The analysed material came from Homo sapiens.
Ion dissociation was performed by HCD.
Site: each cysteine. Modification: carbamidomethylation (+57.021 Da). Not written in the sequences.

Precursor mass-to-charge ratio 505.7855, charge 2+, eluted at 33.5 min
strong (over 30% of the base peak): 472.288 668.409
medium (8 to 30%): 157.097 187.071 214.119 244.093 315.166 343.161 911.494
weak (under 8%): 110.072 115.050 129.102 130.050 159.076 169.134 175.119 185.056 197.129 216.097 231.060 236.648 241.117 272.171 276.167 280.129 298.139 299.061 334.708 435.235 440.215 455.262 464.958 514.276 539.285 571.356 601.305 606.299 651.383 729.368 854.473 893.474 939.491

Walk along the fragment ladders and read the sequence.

Precursor (2+) at m/z 505.7855: neutral mass 1009.556 Da.

y series, C-terminal end first, starting from the mass of water plus a proton (19.018):
y1 175.119: +156.101 = R
y2 276.167: +101.048 = T
y4 472.288: +196.121 = maybe P + V; order not shown
y5 571.356: +99.068 = V
y6 668.409: +97.053 = P
y? 854.473: +186.064 = maybe W, or A + D, or E + G; order not shown
y? 911.494: +57.021 = G
Gap from the last y ion to MH+: 99.07 = V

Series: b; read from: N-terminus; start: a proton (1.007):
b? 157.097: +156.090 = maybe R, or G + V; order not shown
b? 214.119: +57.022 = G
b? 343.161: +129.042 = E
b? 440.215: +97.054 = P
b? 539.285: +99.070 = V

These steps get as far as VGGEPV[196.121 Da]TR, leaving the gaps open.

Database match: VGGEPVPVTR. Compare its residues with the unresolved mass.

196.121: PV, 196.121 by calculation
Whole peptide: calculated 1009.556 Da, measured 1009.556.

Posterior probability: 0.99
Peak identities:
ion	m/z
internal GG	115.05
a2	129.10
b2	157.10
internal GE-CO	159.08
internal PV-CO	169.13
y1	175.12
internal GE	187.07
internal PV	197.13
b3	214.12
internal GGE	244.09
y2	276.17
a4	315.17
y6 2+	334.71
b4	343.16
b5	440.22
y4-NH3	455.26
y4	472.29
b6	539.29
y5	571.36
y6-NH3	651.38
y6	668.41
y8	854.47
y9	911.49